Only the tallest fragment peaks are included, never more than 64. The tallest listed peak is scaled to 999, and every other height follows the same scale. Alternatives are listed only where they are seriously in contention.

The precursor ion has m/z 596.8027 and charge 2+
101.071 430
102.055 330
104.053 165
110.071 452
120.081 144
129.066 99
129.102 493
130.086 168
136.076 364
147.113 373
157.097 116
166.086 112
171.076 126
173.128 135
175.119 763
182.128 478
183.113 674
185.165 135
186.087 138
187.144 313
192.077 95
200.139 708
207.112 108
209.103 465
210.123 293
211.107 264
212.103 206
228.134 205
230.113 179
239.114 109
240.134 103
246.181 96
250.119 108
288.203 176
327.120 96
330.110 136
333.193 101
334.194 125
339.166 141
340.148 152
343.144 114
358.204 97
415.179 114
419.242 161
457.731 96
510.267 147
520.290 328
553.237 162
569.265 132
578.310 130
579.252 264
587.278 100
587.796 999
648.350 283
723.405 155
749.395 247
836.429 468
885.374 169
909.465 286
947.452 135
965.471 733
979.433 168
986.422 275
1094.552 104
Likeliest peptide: QVESTQTMIR
Probability: 0.99
Other candidates: none found
Mods: none | Formula: C48H85N15O18S | Monoisotopic mass: 1191.5918 Da | Explained intensity: 47% | Backbone bonds with an ion: 8 of 9 | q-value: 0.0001 | Neutral mass: 1191.591 Da | Residues the ladder does not order: Q1-V2
Peak labels: parent-H2O++ 587.796; y1+ 175.119; y8+ 965.471; a2+ 200.139; y7+ 836.429; a1+ 101.071; imm E 102.055; y4+ 520.290; b2-H2O+ 210.123; y5+ 648.350; b2-NH3+ 211.107; y6+ 749.395; int TQ-H2O 212.103; b2+ 228.134; int TQ 230.113; y2+ 288.203; imm M 104.053; y3+ 419.242; b3-NH3+ 340.148; b3-H2O+ 339.166; y8-H2O+ 947.452

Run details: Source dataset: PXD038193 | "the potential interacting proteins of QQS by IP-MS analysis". Biological source: Arabidopsis thaliana. Recorded for this sample: material: anthers; time: flower stage 12-15; genotype: QQS overexpression (35S:QQS-GFP); extract: anti-GFP immunoprecipitation. The digest was prepared with trypsin. Setup: LTQ, HCD.